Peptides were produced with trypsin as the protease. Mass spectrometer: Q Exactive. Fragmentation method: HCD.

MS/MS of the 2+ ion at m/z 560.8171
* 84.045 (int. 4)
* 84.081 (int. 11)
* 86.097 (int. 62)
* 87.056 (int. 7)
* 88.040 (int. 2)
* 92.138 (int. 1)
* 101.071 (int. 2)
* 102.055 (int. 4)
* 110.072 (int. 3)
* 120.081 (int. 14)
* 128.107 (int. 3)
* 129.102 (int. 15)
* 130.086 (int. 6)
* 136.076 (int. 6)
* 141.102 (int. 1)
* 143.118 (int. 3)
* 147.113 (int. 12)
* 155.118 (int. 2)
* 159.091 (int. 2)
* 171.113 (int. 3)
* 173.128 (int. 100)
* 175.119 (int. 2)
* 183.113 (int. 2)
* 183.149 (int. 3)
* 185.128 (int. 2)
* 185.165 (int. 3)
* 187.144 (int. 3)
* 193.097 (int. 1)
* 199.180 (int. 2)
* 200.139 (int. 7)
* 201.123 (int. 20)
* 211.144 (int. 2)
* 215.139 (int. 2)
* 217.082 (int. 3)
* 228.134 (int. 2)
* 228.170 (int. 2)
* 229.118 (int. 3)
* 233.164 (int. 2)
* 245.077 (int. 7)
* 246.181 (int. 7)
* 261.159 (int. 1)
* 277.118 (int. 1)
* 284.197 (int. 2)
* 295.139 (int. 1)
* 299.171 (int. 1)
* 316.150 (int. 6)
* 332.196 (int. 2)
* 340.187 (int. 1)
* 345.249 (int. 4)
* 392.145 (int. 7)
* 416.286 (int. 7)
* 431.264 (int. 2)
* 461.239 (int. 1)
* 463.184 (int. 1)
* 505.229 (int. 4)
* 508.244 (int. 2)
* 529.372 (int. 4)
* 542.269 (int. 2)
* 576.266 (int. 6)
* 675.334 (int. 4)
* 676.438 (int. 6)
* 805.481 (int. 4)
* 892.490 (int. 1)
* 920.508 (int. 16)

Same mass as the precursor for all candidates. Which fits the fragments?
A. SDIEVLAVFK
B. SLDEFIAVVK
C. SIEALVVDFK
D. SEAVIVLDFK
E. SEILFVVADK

The answer is B. Matched b and y ions by option: 4 for A, 10 for B, 3 for C, 2 for D and 2 for E.

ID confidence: 99%
Peak assignments:
147.113 → y1
246.181 → y2
345.249 → y3
416.286 → y4
529.372 → y5
676.438 → y6
805.481 → y7
920.508 → y8
201.123 → b2
316.150 → b3
129.102 → y1-H2O
130.086 → y1-NH3
228.170 → y2-H2O
183.113 → b2-H2O
173.128 → a2
143.118 → int. AV-CO
171.113 → int. AV
185.128 → int. IA
217.082 → int. DE-CO
229.118 → int. LD
233.164 → int. FI-CO
245.077 → int. DE
261.159 → int. FI
277.118 → int. EF
284.197 → int. IAV
332.196 → int. FIA
392.145 → int. DEF
431.264 → int. FIAV
461.239 → int. EFIA
505.229 → int. LDEF
84.045 → immonium E-H2O
84.081 → immonium K-NH3
86.097 → immonium L/I
88.040 → immonium D
102.055 → immonium E
120.081 → immonium F